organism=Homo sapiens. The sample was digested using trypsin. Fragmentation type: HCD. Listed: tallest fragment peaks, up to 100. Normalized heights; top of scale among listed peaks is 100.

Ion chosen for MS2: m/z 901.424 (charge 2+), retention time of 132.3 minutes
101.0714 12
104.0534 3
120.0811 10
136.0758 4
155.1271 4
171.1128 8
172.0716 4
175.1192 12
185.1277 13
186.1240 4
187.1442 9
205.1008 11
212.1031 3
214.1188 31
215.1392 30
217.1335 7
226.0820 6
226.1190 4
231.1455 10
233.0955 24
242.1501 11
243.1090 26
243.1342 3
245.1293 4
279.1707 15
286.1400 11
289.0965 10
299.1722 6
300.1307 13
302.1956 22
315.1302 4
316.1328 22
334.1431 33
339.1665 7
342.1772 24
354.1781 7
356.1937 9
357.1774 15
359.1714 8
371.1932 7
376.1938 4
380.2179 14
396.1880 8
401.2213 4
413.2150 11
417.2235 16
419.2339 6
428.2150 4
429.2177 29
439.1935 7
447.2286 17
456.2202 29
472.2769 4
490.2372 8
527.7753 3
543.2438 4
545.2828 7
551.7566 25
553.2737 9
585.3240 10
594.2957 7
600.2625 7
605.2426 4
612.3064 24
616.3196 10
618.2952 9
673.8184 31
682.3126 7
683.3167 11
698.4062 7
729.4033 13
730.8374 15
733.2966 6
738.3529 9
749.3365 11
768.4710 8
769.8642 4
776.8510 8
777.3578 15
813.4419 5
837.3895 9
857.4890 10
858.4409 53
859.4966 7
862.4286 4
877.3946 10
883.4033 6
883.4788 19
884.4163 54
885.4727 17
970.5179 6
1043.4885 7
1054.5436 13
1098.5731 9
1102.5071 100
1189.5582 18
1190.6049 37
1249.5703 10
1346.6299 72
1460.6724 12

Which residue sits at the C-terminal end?
R, arginine.

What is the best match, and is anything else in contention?
(carb)-GLQNPFPQQMQNNSR
Confidence: high, 99%

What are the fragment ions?
1102.51 y9
1346.63 y11
214.12 b2
673.82 y11(2+)
456.22 b4
551.76 y9(2+)
342.18 b3
730.84 y12(2+)
175.12 y1
101.07 immonium Q
1460.67 y12
749.34 y6
683.32 b6-17
120.08 immonium F
877.39 y7
1249.57 y10
356.19 internal-LQN
618.30 y5
553.27 b5
490.24 y4
359.17 y3-17
354.18 internal-PQQ
543.24 y9-17(2+)
376.19 y3
186.12 a2
104.05 immonium M